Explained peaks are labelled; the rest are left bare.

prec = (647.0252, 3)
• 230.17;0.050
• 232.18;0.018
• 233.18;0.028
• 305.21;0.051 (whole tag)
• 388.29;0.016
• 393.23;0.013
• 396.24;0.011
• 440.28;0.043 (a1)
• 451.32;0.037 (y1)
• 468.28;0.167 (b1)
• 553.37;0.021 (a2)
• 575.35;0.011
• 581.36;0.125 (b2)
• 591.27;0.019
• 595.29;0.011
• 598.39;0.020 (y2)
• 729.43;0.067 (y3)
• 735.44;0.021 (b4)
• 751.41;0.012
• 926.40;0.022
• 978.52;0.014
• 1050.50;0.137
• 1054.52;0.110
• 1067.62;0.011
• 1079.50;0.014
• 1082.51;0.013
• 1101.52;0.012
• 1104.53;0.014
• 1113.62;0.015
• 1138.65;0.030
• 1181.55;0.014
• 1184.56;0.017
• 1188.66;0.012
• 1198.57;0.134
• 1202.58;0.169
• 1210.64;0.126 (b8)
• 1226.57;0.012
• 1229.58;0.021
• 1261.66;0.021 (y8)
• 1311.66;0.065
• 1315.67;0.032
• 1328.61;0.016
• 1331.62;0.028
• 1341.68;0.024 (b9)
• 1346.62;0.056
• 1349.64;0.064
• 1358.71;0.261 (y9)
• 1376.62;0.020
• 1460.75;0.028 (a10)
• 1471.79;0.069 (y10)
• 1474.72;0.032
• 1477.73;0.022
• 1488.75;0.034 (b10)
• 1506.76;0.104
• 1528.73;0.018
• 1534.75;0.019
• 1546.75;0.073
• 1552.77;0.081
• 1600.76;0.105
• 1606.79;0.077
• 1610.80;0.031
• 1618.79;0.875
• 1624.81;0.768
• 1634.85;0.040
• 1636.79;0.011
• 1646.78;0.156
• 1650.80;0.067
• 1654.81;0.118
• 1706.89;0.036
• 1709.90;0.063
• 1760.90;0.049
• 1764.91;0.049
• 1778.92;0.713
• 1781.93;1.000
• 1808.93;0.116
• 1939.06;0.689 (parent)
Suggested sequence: (tmtpro)-YLPGPLQDMFK(tmtpro) with a sodium ion in place of a proton (+21.982 Da); the site is not settled
Reliability: 40%
Next best: anything else [60%]
Measured neutral mass: 1938.054 Da

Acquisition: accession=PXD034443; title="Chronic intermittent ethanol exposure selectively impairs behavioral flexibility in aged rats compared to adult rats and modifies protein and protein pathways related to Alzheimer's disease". Species: Rattus norvegicus. Experimental condition: material: hippocampus; time: aged (70 weeks old at start); tmt mix: ethanol gavage and water gavage rats; fraction: 18. Digestion enzyme: trypsin. Spectra were acquired on Q Exactive HF.